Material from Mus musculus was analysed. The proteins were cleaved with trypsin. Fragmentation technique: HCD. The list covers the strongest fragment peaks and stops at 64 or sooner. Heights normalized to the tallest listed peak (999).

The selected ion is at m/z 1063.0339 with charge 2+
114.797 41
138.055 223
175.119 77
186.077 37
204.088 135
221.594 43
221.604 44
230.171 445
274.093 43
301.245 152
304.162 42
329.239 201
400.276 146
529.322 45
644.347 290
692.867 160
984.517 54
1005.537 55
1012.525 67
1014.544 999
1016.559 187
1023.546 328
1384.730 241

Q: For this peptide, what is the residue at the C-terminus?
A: R, that is, arginine.

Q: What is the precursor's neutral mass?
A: Computed: 2124.053 Da. Method: (m/z − 1.00728) × 2.

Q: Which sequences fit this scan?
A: [TMT6plex]-VAENGLES[Phospho]PEK[TMT6plex]EER (confidence 99%)

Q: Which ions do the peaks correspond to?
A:
175.12: y1
230.17: intact tag
301.25: a1
304.16: y2
329.24: b1
400.28: b2
529.32: b3
692.87: y10-98^2
1016.56: y6
1384.73: y10-98

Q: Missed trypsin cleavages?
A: The peptide has 1, after K11.

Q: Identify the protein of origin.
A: Serine/threonine-protein kinase LMTK3 (Lmtk3, Q5XJV6), residues 940 to 953.